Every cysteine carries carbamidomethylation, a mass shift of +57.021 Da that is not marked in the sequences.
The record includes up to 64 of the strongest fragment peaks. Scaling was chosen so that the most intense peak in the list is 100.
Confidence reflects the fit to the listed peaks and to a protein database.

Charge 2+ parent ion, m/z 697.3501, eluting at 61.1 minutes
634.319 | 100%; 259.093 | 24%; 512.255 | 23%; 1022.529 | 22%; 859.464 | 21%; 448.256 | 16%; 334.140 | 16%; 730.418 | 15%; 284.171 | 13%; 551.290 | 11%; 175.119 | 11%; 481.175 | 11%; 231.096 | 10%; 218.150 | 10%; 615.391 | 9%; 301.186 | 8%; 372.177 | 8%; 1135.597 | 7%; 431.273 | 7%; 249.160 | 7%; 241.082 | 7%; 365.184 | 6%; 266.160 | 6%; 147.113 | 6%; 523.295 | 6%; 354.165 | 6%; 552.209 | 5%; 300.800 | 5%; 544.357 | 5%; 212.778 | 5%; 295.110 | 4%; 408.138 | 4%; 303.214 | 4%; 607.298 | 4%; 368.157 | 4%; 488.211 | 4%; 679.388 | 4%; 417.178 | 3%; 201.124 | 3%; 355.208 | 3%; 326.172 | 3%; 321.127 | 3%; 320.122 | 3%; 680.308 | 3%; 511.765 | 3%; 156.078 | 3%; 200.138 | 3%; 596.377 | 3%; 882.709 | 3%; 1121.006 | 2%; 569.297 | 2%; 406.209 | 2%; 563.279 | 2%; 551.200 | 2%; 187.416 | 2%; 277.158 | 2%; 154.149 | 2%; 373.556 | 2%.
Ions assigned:
175.119 y1+ +R
303.214 y2+ +K
431.273 y3+ +Q
544.357 y4+ +I
615.391 y5+ +A
730.418 y6+ +D
859.464 y7+ +E
1022.529 y8+ +Y
511.765 y8++
259.093 b2+ +EE
372.177 b3+ +L
241.082 b2-H2O+
354.165 b3-H2O+
231.096 a2+
408.138 internal YED
Best hit: EELYEDAIQKR
Certainty: 0.99
Other contenders: -
Mods: none | Calculated mass: 1392.6885 Da | Precursor mass error: -2.1 ppm | Cleavages seen: 9 of 10 | Measured neutral mass: 1392.686 Da | Order not shown by the fragments: none

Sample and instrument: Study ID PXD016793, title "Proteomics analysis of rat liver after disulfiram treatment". Derived from Rattus norvegicus. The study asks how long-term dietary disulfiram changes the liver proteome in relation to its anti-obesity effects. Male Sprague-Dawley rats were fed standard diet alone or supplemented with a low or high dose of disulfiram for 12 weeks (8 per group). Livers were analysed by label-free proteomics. Experimental condition: strain: Sprague-Dawley; material: liver; treatment: disulfiram; dose: 100 mg/kg body weight; medium: standard diet; time: 12 weeks. Digestion protease: trypsin. Run on Q Exactive, fragmented with HCD.